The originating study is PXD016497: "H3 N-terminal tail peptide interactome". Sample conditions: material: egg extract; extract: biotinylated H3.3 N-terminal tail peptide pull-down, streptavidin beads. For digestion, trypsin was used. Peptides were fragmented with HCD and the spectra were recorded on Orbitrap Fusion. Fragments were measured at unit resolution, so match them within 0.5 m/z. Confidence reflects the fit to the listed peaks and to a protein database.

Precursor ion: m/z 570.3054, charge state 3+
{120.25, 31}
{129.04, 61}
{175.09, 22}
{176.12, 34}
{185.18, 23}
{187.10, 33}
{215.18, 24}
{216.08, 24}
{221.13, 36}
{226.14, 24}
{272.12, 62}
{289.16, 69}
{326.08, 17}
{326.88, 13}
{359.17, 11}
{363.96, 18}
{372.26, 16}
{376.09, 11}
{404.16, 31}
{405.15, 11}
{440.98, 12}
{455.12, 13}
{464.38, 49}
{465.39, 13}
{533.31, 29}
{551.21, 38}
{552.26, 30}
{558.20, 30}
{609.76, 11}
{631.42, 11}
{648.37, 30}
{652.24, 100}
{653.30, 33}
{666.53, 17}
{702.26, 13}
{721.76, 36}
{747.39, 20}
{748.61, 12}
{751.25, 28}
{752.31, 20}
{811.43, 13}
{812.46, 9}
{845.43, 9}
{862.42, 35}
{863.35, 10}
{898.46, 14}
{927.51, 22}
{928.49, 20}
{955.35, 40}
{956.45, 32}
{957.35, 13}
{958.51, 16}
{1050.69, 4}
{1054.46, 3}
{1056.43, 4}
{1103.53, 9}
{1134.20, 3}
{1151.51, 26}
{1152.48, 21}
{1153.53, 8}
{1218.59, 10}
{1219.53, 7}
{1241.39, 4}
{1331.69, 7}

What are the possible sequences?
LTSKQPVGFVTFDNR (99%)

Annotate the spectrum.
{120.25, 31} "immonium F"
{129.04, 61} "n/a"
{175.09, 22} "y1"
{176.12, 34} "n/a"
{185.18, 23} "n/a"
{187.10, 33} "a2"
{215.18, 24} "b2"
{216.08, 24} "n/a"
{221.13, 36} "n/a"
{226.14, 24} "n/a"
{272.12, 62} "y2-NH3"
{289.16, 69} "y2"
{326.08, 17} "n/a"
{326.88, 13} "n/a"
{359.17, 11} "n/a"
{363.96, 18} "n/a"
{372.26, 16} "n/a"
{376.09, 11} "y6^2"
{404.16, 31} "y3"
{405.15, 11} "y3 iso1"
{440.98, 12} "n/a"
{455.12, 13} "n/a"
{464.38, 49} "n/a"
{465.39, 13} "n/a"
{533.31, 29} "n/a"
{551.21, 38} "y4"
{552.26, 30} "n/a"
{558.20, 30} "b5"
{609.76, 11} "n/a"
{631.42, 11} "y11-H2O^2"
{648.37, 30} "n/a"
{652.24, 100} "y5"
{653.30, 33} "n/a"
{666.53, 17} "n/a"
{702.26, 13} "n/a"
{721.76, 36} "n/a"
{747.39, 20} "n/a"
{748.61, 12} "n/a"
{751.25, 28} "y6"
{752.31, 20} "n/a"
{811.43, 13} "b8"
{812.46, 9} "n/a"
{845.43, 9} "n/a"
{862.42, 35} "n/a"
{863.35, 10} "n/a"
{898.46, 14} "y7"
{927.51, 22} "n/a"
{928.49, 20} "n/a"
{955.35, 40} "y8"
{956.45, 32} "n/a"
{957.35, 13} "n/a"
{958.51, 16} "b9"
{1050.69, 4} "n/a"
{1054.46, 3} "y9"
{1056.43, 4} "n/a"
{1103.53, 9} "n/a"
{1134.20, 3} "n/a"
{1151.51, 26} "y10"
{1152.48, 21} "y10 iso1"
{1153.53, 8} "n/a"
{1218.59, 10} "n/a"
{1219.53, 7} "n/a"
{1241.39, 4} "n/a"
{1331.69, 7} "n/a"